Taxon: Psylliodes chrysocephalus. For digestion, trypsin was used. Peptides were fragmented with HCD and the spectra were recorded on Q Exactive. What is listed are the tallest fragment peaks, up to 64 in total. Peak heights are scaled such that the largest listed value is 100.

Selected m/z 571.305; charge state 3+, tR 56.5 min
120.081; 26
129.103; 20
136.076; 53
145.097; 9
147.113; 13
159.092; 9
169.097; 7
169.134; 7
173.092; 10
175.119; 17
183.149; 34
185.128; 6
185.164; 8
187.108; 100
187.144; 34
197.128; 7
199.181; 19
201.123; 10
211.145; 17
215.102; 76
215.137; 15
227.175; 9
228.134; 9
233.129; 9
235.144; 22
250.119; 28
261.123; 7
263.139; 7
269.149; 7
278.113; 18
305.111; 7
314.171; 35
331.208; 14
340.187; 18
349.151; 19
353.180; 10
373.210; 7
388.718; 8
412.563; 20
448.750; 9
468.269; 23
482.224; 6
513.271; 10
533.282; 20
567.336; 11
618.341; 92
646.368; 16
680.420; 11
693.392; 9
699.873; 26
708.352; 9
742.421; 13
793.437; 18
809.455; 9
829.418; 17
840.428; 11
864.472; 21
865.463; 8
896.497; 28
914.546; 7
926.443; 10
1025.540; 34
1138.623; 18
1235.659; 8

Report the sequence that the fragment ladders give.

Precursor m/z = 571.305, charge = 3+, neutral mass = 1710.893 Da.

y series | from C-terminus | start H2O + H+ (19.018):
y1 175.119: +156.101 = R
y? 331.208: +156.089 = tentatively R, or G + V, order unknown
y? 468.269: +137.061 = H
y? 567.336: +99.067 = V
y? 680.420: +113.084 = L/I
y? 809.455: +129.035 = E
y? 896.497: +87.042 = S
y? 1025.540: +129.043 = E
y? 1138.623: +113.083 = L/I
Gap between the last y ion and the whole peptide (MH+): 573.28 = residues not identified by this step

The b series is read from the N-terminus and starts from a proton (1.007):
b2 215.102: +214.095 = tentatively D + V, order unknown
b3 314.171: +99.069 = V

Joining the ladders at b 314.171 and y 1138.623: 260.11 = tentatively L/I + M(+15.99), or P + Y, order unknown

Sequence with mass gaps: <gap 214.095>V<gap 260.11>LESELVH<gap 156.089>R. Leu and Ile weigh the same, so both are written L.

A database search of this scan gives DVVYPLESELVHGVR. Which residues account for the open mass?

214.095 = DV (calculated 214.095)
260.11 = YP (calculated 260.116)
156.089 = GV (calculated 156.090)
The whole peptide comes to 1710.894 Da, against 1710.893 measured.

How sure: near certain, 99%
Annotated peaks: {"175.119": "y1", "331.208": "y3", "468.269": "y4", "567.336": "y5", "680.420": "y6", "809.455": "y7", "896.497": "y8", "448.750": "y8 2+", "1025.540": "y9", "513.271": "y9 2+", "1138.623": "y10", "618.341": "y11 2+", "699.873": "y12 2+", "215.102": "b2", "314.171": "b3", "187.108": "a2", "183.149": "internal-PL-CO", "211.145": "internal-PL", "233.129": "internal-YP-CO", "235.144": "internal-VY-CO", "261.123": "internal-YP", "263.139": "internal-VY", "340.187": "internal-PLE", "136.076": "imm(Y)"}